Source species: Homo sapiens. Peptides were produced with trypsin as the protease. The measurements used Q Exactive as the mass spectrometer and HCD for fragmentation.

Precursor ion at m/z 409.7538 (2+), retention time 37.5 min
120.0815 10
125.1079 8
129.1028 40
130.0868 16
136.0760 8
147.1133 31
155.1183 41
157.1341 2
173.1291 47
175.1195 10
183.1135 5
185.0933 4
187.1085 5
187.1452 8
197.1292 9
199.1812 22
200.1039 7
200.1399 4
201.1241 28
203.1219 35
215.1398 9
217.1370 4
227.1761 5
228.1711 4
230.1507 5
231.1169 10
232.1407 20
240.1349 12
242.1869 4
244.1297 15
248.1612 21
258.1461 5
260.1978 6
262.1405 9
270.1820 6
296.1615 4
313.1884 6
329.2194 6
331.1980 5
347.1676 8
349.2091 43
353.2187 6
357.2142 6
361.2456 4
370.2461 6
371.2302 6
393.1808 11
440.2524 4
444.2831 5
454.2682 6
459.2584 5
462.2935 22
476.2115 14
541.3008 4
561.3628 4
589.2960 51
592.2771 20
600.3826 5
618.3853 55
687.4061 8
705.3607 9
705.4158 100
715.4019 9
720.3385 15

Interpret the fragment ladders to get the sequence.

Converting the precursor at m/z 409.7538 (2+) to neutral mass gives 817.493 Da.

y series, C-terminal end first, starting from the mass of water plus a proton (19.018):
y1 147.1133: +128.0955 = K
y2 248.1612: +101.0479 = T
y3 349.2091: +101.0479 = T
y4 462.2935: +113.0844 = L/I
y5 561.3628: +99.0693 = V
y6 618.3853: +57.0225 = G
y7 705.4158: +87.0305 = S
Between the last y ion and the whole peptide (MH+): 113.08 = L/I

Start at 1.007 (a proton) and follow the b series from the N-terminus:
b2 201.1241: +200.1168 = tentatively L/I + S, or T + V, order unknown
b3 258.1461: +57.0220 = G
b4 357.2142: +99.0681 = V

Matched to LSGVITTK, 817.491 Da calc. These steps cannot tell L from I.

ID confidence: almost certain, 99%
Marked peaks:
  147.1133 y1 +K
  248.1612 y2 +T
  349.2091 y3 +T
  462.2935 y4 +I
  561.3628 y5 +V
  618.3853 y6 +G
  705.4158 y7 +S
  201.1241 b2 +LS
  258.1461 b3 +G
  357.2142 b4 +V
  129.1028 y1-H2O
  130.0868 y1-NH3
  331.1980 y3-H2O
  444.2831 y4-H2O
  687.4061 y7-H2O
  183.1135 b2-H2O
  240.1349 b3-H2O
  173.1291 a2
  230.1507 a3
  329.2194 a4
  187.1452 int. IT-CO
  197.1292 int. IT-H2O
  215.1398 int. IT
  244.1297 int. SGV
  270.1820 int. GVI
  371.2302 int. GVIT